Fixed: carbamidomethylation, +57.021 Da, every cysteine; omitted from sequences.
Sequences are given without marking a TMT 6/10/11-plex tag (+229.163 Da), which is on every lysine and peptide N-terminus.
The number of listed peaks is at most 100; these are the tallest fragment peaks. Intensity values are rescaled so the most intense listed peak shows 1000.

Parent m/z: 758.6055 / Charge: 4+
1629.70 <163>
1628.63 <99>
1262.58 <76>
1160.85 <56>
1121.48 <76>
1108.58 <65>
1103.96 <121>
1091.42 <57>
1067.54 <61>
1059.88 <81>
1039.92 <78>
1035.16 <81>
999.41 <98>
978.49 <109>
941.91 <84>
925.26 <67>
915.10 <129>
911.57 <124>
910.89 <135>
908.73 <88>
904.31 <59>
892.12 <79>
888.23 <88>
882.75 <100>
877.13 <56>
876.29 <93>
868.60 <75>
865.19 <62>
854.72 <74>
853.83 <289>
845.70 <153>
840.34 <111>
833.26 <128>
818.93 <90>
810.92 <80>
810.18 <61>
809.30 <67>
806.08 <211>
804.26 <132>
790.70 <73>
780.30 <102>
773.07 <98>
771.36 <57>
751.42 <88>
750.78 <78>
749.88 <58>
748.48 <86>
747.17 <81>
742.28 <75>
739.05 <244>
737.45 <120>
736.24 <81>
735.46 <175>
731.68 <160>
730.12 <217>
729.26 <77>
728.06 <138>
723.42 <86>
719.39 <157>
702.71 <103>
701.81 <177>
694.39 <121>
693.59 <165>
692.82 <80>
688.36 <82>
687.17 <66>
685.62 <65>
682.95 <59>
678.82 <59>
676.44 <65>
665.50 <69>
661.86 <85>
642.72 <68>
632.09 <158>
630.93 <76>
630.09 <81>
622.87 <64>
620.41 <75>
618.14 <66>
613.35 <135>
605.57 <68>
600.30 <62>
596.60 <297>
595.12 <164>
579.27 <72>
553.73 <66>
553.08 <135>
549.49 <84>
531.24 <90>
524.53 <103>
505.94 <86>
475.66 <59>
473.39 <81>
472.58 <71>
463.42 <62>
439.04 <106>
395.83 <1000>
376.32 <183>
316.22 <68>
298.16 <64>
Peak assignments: 376.32 = y1, 596.60 = y3, 693.59 = y4, 790.70 = y5, 395.83 = y5++, 737.45 = y12++, 1629.70 = b12, 676.44 = y4-NH3, 1262.58 = b9-H2O
First choice: YAYFN(deam)GCSSPT(ph)APLSPMSPPGYK (85%)
Formula: C129[13C]8H202N27[15N]2O42PS2; Precursor mass error: -0.7 ppm; Share of listed intensity explained: 20%; Protein: Gap junction alpha-1 protein (Gja1, P23242); Neutral mass: 3030.393 Da; Order taken from the database: Y1-T11, P13-S18, G21-Y22

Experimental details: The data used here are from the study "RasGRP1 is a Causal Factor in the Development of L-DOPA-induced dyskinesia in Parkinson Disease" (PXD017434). Taxonomy: Mus musculus. Conditions of this sample: material: striatum; treatment: L-DOPA; extract: phosphopeptide enrichment (Fe-NTA). The sample was digested using trypsin. Acquisition details: instrument Orbitrap Fusion, fragmentation CID. Fragments were measured at unit resolution, so match them within 0.5 m/z.